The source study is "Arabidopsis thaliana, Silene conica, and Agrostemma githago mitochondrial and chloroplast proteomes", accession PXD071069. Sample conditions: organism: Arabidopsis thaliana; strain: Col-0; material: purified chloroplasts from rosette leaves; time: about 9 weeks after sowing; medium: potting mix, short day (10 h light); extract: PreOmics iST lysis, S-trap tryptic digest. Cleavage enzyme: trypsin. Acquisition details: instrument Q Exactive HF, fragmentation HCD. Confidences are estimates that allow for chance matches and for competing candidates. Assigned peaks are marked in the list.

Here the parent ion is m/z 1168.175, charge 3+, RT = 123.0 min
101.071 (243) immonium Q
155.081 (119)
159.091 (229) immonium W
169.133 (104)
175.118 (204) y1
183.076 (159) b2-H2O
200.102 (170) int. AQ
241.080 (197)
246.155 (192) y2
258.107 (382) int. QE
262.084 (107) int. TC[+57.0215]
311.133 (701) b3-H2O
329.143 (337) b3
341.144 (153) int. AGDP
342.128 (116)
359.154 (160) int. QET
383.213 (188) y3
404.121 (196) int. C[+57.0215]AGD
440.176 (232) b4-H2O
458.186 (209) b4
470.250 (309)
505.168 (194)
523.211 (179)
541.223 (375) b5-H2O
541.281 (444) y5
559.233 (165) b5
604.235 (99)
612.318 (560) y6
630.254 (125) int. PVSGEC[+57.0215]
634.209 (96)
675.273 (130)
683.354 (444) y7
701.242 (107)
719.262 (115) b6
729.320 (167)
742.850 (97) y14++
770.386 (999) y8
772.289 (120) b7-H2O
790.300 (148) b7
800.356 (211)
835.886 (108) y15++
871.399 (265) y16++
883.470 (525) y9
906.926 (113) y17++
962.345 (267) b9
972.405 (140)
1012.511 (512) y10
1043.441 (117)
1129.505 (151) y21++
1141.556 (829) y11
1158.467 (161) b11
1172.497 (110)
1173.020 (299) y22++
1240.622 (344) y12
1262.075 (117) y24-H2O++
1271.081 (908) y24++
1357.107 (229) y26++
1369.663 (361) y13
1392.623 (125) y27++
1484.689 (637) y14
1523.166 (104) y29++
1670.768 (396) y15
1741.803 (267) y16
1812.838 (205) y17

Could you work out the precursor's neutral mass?
3501.503 Da [(m/z − 1.00728) × 3].

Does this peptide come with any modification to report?
Yes, the peptide carries carbamidomethylation on C6 and carbamidomethylation on C15.

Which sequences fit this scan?
EAQETC[+57.0215]AGDPVSGEC[+57.0215]VAAWDEVEELSAAASHAR
Confidence: 0.99

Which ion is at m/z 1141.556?
Identity of m/z 1141.556: y11 - the last 11 residues (EELSAAASHAR), charge 1+.

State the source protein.
Calvin cycle protein CP12-2, chloroplastic (CP12-2, Q9LZP9, Arabidopsis thaliana), residues 70 to 102; it is shared, with other genes numbering 1.

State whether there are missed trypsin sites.
It has none.

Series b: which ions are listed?
b3, b4, b5, b6, b7, b9 and b11.